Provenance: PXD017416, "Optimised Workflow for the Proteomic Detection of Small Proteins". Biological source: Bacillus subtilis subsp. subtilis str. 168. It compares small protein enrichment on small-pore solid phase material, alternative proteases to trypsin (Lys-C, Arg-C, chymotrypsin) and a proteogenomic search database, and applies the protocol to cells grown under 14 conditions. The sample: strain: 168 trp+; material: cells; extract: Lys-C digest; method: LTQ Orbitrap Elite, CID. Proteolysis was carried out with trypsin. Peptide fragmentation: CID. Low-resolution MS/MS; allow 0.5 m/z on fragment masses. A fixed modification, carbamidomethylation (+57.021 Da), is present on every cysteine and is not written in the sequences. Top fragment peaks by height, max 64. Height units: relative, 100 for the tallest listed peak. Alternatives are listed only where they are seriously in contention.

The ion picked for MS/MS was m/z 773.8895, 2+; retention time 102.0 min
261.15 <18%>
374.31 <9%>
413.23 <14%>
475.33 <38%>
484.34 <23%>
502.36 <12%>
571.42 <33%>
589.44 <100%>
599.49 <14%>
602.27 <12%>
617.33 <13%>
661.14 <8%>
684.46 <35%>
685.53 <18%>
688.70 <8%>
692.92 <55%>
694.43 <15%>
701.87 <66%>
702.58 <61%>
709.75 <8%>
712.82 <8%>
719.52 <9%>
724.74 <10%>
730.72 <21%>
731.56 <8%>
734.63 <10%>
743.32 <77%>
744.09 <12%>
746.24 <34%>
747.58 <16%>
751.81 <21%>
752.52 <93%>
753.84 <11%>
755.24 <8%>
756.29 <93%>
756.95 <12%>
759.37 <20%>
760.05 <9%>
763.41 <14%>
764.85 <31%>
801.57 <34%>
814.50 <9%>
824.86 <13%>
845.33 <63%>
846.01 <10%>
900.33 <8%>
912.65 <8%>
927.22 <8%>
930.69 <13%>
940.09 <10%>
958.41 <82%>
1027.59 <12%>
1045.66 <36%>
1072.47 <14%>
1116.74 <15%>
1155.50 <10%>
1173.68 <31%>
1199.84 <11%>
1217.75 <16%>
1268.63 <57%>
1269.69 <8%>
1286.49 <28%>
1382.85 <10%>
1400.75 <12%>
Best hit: [Carbamyl]-TGQTADEVLNTLNK 90%
Modified residues: carbamylation on the N-terminus
Theoretical neutral mass: 1545.7635 Da
Matched intensity: 54%
Bond coverage: 12 of 13
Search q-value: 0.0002
Organism: Bacillus subtilis
Measured neutral mass: 1545.764 Da
Peaks accounted for:
mz,ion
261.15,y2 +NK
374.31,y3 +L
475.33,y4 +T
589.44,y5 +N
702.58,y6 +L
801.57,y7 +V
930.69,y8 +E
1045.66,y9 +D
1116.74,y10 +A
1217.75,y11 +T
701.87,y13^2 +GQ
502.36,b5
617.33,b6 +D
746.24,b7 +E
845.33,b8 +V
958.41,b9 +L
1072.47,b10 +N
1173.68,b11 +T
1286.49,b12 +L
1400.75,b13 +N
912.65,y8-H2O
1027.59,y9-H2O
413.23,b4-H2O
484.34,b5-H2O
1155.50,b11-H2O
1268.63,b12-H2O
764.85,precursor-H2O^2
1269.69,b12-H2O M+1